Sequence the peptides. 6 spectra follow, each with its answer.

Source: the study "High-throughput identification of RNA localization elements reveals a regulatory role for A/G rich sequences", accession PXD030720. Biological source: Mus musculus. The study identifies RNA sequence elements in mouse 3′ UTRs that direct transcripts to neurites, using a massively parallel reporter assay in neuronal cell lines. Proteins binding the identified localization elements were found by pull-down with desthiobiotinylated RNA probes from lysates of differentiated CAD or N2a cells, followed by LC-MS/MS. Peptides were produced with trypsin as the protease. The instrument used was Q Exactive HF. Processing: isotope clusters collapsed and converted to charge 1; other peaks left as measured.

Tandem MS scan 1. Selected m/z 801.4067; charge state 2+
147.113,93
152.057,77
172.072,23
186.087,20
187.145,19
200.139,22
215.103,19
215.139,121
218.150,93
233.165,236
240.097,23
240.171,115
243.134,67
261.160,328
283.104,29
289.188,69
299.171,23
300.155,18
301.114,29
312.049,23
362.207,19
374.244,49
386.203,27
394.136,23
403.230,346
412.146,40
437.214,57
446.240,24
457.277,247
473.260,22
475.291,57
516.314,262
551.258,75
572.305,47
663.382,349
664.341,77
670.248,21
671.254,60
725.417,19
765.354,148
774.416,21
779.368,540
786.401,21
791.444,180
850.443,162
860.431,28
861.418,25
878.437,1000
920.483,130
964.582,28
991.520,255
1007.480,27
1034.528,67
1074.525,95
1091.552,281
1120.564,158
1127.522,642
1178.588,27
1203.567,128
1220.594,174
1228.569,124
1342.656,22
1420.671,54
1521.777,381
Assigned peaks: 147.11 y(1), 457.28 y(4), 572.31 y(5), 786.40 y(7), 1127.52 y(10), 1228.57 y(11), 261.16 b(2), 374.24 b(3), 475.29 b(4), 233.17 a(2), 362.21 internal-FLT, 671.25 internal-PEDVDD
Possible sequences:
1. LFLTPEDVDDPVNK (0.99)
Backbone bonds with an ion: 7 of 13
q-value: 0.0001
Taxon: Mus musculus

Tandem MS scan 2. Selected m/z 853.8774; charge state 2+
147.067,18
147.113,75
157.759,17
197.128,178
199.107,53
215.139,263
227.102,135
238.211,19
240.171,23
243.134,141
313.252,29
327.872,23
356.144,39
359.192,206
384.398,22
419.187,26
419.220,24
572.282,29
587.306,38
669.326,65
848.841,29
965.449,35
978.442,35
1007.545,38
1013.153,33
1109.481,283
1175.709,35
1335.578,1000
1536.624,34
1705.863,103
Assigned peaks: 147.11 y(1), 359.19 y(3), 587.31 y(5), 978.44 y(8), 1109.48 y(9), 1335.58 y(11), 243.13 b(2), 215.14 a(2), 199.11 internal-EP-CO, 227.10 internal-EP, 356.14 internal-EPE
Possible sequences:
1. ELEPEMEFDVEPDK (0.99)
Backbone bonds with an ion: 7 of 13
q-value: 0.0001
Taxon: Mus musculus

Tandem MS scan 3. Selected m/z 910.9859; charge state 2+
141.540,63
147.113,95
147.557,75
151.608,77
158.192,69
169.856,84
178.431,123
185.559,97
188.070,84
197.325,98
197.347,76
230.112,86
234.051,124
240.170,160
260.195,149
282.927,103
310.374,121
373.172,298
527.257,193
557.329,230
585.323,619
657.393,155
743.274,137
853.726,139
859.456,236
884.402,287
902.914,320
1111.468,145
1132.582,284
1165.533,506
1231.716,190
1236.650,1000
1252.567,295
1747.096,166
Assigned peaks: 147.11 y(1), 260.20 y(2), 657.39 y(6), 859.46 y(8), 1236.65 y(11), 373.17 b(3), 585.32 b(5), 557.33 a(5)
Possible sequences:
1. KEDLVYLTSDSPNVLK (0.90)
Backbone bonds with an ion: 6 of 15
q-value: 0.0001
Taxon: Mus musculus

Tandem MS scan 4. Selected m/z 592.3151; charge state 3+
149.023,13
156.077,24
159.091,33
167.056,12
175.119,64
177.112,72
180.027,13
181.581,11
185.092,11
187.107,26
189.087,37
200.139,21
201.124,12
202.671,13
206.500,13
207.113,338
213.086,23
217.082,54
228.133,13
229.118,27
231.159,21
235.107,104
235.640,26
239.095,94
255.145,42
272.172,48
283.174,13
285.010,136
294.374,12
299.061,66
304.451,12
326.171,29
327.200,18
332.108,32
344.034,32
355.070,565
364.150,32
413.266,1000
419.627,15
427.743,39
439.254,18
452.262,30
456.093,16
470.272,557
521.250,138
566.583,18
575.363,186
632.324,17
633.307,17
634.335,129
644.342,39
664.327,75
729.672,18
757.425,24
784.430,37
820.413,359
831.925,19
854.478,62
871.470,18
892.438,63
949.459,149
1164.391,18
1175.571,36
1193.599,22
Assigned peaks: 175.12 y(1), 272.17 y(2), 470.27 y(4), 235.64 y(4)^2, 784.43 y(7), 213.09 b(2), 664.33 b(7), 892.44 b(9), 255.15 y(2)-NH3, 452.26 y(4)-H2O, 283.17 y(5)-H2O^2, 1175.57 b(12)-NH3, 185.09 a(2)
Possible sequences:
1. DPSPGPLIDVSNIPTPR (0.90)
Backbone bonds with an ion: 7 of 16
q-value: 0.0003
Taxon: Mus musculus

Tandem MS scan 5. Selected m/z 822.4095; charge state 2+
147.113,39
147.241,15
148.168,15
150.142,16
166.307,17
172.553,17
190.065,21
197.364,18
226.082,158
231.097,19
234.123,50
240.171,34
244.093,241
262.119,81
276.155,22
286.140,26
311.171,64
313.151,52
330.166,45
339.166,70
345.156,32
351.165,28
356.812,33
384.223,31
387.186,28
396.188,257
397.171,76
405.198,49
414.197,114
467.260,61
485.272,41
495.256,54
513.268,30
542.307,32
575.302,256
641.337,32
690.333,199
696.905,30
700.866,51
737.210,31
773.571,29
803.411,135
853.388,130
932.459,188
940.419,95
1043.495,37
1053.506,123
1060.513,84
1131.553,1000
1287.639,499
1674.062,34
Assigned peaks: 147.11 y(1), 276.16 y(2), 405.20 y(3), 575.30 y(5), 690.33 y(6), 803.41 y(7), 932.46 y(8), 1060.51 y(9), 1131.55 y(10), 1287.64 y(12), 700.87 y(13)^2, 244.09 b(2), 414.20 b(4), 513.27 b(5), 387.19 y(3)-H2O, 1043.50 y(9)-NH3, 226.08 b(2)-H2O, 339.17 b(3)-H2O, 396.19 b(4)-H2O, 397.17 b(4)-NH3, 495.26 b(5)-H2O, 485.27 a(5), 286.14 internal-IDG, 384.22 internal-NLGV
Possible sequences:
1. ENLGVAQEIDGLEEK (0.99)
Backbone bonds with an ion: 12 of 14
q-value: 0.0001
Taxon: Mus musculus

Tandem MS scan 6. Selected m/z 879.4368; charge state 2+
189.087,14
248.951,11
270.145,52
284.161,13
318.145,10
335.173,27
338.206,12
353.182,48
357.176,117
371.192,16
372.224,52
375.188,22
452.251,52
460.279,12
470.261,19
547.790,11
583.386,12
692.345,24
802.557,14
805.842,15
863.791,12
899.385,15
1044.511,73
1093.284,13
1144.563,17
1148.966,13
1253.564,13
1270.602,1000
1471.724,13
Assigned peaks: 372.22 y(3), 1044.51 y(9), 1270.60 y(11), 692.35 y(12)^2, 189.09 b(2), 375.19 b(4), 1253.56 y(11)-NH3, 270.15 b(3)-H2O, 357.18 b(4)-H2O, 470.26 b(5)-H2O
Possible sequences:
1. TSVSLPESQQQNSPQK (0.90)
Backbone bonds with an ion: 5 of 15
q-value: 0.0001
Taxon: Mus musculus